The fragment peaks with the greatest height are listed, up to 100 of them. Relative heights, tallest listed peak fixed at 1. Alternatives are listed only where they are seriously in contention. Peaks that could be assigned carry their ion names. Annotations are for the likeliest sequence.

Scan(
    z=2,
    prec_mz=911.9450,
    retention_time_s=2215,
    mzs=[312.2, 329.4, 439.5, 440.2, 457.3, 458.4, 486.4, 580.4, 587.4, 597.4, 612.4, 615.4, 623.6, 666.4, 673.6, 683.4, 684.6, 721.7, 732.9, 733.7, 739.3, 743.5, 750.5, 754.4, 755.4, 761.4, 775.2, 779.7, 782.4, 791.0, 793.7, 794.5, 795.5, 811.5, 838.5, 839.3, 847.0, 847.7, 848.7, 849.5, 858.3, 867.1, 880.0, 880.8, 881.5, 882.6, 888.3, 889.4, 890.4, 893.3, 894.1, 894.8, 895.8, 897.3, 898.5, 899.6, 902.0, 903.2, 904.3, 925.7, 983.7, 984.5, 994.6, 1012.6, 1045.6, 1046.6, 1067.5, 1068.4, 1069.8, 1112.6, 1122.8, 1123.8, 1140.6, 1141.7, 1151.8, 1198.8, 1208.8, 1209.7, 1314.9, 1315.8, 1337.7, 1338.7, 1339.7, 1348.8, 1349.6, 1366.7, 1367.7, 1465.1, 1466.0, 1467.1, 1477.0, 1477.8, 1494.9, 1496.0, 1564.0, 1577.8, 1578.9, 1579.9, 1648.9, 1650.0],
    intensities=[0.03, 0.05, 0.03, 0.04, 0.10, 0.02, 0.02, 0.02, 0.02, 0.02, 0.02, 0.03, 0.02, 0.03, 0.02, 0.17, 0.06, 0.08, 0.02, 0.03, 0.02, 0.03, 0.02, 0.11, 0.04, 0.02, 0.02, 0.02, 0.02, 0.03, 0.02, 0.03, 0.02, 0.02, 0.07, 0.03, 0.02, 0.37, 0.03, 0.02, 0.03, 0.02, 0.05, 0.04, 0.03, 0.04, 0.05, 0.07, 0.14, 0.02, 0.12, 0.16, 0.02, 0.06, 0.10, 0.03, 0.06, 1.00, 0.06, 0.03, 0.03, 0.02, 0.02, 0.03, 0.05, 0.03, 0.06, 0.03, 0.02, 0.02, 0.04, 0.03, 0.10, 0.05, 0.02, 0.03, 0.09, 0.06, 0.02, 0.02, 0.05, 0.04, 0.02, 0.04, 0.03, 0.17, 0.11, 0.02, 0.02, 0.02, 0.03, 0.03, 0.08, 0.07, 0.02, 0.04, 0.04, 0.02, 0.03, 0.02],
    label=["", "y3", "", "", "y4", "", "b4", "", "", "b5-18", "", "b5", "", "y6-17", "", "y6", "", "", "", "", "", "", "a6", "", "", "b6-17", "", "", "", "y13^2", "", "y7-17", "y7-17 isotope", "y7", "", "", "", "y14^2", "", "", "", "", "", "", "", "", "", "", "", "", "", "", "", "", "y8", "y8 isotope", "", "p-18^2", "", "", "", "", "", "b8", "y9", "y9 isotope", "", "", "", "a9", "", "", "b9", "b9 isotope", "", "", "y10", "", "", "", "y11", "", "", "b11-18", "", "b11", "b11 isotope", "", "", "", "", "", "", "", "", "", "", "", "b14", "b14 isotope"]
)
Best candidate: EISREYFSQPEQPGR, probability 99%
Precursor mass error: +6.0 ppm
Bond coverage: 11 of 14
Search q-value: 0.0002
Protein: Ribonuclease E (rne, A0A1E7YPE7)
Species: Acidithiobacillus caldus

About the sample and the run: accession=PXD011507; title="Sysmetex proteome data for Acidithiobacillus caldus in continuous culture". Sampled organism(s): Acidithiobacillus caldus. Protein digestion was performed with trypsin. Fragmentation: CID; instrument: LTQ Orbitrap Elite. Fragments were measured at unit resolution, so match them within 0.5 m/z.